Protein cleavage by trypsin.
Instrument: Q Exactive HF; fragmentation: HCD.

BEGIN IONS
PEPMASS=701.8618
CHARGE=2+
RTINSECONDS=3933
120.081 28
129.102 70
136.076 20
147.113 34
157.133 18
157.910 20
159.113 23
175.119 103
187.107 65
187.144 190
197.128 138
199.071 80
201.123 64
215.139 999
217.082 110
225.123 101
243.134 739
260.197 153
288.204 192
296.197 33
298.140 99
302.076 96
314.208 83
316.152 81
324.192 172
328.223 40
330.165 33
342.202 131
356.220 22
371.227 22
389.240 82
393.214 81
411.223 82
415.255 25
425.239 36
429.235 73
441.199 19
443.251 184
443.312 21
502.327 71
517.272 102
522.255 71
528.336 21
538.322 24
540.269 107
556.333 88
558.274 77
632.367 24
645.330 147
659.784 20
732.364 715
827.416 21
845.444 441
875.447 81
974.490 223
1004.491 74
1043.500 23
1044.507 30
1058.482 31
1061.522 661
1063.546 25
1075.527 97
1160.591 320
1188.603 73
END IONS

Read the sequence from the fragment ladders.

Precursor: m/z 701.8618; charge: 2+; neutral mass: 1401.709 Da.

The y series goes from the C-terminus, and its starting value is water plus a proton (19.018):
y1 175.119: +156.101 = R
y2 288.204: +113.085 = L/I
y4 517.272: +229.068 = a gap that could be D + N
y5 645.330: +128.058 = Q
y6 732.364: +87.034 = S
y7 845.444: +113.080 = L/I
y8 974.490: +129.046 = E
y9 1061.522: +87.032 = S
y10 1160.591: +99.069 = V
MH+ exceeds the last y ion by 242.13, corresponding to a gap that could be E + L/I, or K + N

b series from the N-terminal end, starting value H+ (1.007):
b2 243.134: +242.127 = a gap that could be E + L/I, or K + N
b3 342.202: +99.068 = V
b4 429.235: +87.033 = S
b5 558.274: +129.039 = E

From these steps alone: [gap 242.127]VSELSQ[gap 229.068]LR. I and L are not distinguished.

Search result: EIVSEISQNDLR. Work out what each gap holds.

Gap 242.127 -> EI (242.127)
Gap 229.068 -> ND (229.070)
Calculated mass 1401.710 Da; observed 1401.709 Da.

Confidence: firm, 99%
Fragment ions: 159.113 = int. VS-CO, 175.119 = y1, 187.107 = int. VS, 199.071 = int. SE-H2O, 201.123 = int. IS, 215.139 = a2, 217.082 = int. SE, 225.123 = b2-H2O, 243.134 = b2, 288.204 = y2, 298.140 = int. VSE-H2O, 314.208 = a3, 316.152 = int. VSE, 324.192 = b3-H2O, 330.165 = int. SEI, 342.202 = b3, 411.223 = b4-H2O, 429.235 = b4, 517.272 = y4, 522.255 = y9-H2O^2, 540.269 = b5-H2O, 558.274 = b5, 645.330 = y5, 732.364 = y6, 845.444 = y7, 974.490 = y8, 1061.522 = y9, 1160.591 = y10